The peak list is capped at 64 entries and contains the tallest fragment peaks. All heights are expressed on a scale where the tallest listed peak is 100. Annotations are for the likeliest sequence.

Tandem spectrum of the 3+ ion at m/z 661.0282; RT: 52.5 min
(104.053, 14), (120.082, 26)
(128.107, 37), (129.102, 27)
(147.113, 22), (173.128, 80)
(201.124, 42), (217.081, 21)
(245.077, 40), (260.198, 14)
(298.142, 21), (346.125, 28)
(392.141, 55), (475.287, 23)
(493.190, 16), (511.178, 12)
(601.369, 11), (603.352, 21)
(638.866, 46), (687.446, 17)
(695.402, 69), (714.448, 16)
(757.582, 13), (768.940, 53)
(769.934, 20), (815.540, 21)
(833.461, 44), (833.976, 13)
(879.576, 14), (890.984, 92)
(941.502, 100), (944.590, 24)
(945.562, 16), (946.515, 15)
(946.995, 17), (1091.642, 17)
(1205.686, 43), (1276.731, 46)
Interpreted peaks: 147.113 y1 +K; 260.198 y2 +I; 475.287 y4 +NT; 687.446 y6 +LV; 815.540 y7 +K; 944.590 y8 +E; 1091.642 y9 +F; 1205.686 y10 +N; 603.352 y10(2+); 1276.731 y11 +A; 638.866 y11(2+); 695.402 y12(2+) +L; 768.940 y13(2+) +F; 833.461 y14(2+) +E; 890.984 y15(2+) +D; 941.502 y16(2+) +T; 201.124 b2 +VT; 129.102 y1-18; 298.142 b3-18; 173.128 a2; 217.081 TD internal; 245.077 DE internal; 346.125 TDE internal; 493.190 TDEF internal; 120.082 imm(F)
Call: VTDEFLANFEKLVNTIK
Chance of being right: 99%
Modified residues: none
Theoretical neutral mass: 1980.0568 Da
Error: +3.0 ppm
Explained intensity: 79%
Order not shown by the fragments: L12-V13, N14-T15

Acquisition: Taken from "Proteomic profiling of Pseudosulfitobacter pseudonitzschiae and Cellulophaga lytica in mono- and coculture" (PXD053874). Species in the dataset: Cellulophaga lytica and Pseudosulfitobacter pseudonitzschiae. The sample: material: cells from agar colonies; medium: RMAR agar (1.2% agar). Peptides were produced with trypsin as the protease. Instrument and fragmentation method: Orbitrap Exploris 480, HCD.